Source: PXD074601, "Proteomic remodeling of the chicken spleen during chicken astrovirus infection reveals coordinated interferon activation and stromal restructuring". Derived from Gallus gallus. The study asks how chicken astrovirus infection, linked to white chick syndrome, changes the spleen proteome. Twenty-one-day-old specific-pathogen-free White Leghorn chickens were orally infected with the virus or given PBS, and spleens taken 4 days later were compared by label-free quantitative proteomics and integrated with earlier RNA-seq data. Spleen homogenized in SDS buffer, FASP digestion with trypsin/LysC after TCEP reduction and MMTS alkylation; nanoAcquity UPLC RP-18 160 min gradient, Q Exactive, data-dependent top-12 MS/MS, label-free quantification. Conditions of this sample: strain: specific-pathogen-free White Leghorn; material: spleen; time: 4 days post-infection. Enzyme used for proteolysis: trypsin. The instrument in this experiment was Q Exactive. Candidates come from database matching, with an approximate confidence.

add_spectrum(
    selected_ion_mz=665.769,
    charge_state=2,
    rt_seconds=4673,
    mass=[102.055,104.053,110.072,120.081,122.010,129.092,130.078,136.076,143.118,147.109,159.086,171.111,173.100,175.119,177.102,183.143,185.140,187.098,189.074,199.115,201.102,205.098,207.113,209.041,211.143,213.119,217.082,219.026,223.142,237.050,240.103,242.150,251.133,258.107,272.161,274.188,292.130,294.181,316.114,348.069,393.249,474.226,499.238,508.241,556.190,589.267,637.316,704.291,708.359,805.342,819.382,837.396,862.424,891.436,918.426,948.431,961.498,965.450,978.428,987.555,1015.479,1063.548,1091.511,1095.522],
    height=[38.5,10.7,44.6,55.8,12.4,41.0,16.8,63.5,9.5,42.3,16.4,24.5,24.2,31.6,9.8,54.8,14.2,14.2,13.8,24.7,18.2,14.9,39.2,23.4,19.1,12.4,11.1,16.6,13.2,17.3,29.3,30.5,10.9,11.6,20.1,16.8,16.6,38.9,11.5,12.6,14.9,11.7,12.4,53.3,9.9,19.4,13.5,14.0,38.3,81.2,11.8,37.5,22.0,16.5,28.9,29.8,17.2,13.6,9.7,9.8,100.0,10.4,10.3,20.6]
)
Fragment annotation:
E immonium: 102.055
F immonium: 120.081
a1: 122.010
a2: 209.041
b2-H2O: 219.026
y2: 294.181
int. AED: 316.114
b3-H2O: 348.069
y3: 393.249
y8-H2O 2+: 474.226
y5: 637.316
y6: 708.359
y7-H2O: 819.382
y7: 837.396
y8-NH3: 948.431
y8: 965.450
Ranking:
- C[Methylthio]SEQEAEDVFK | 0.99
Mods: methylthio (MMTS) blocking on C1
Formula: C54H83N13O22S2
Theoretical neutral mass: 1329.5217 Da
Explained intensity: 25%
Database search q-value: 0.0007
Taxon: Gallus gallus
Measured neutral mass: 1329.523 Da
Order not shown by the fragments: C1-E3, E7-D8, F10-K11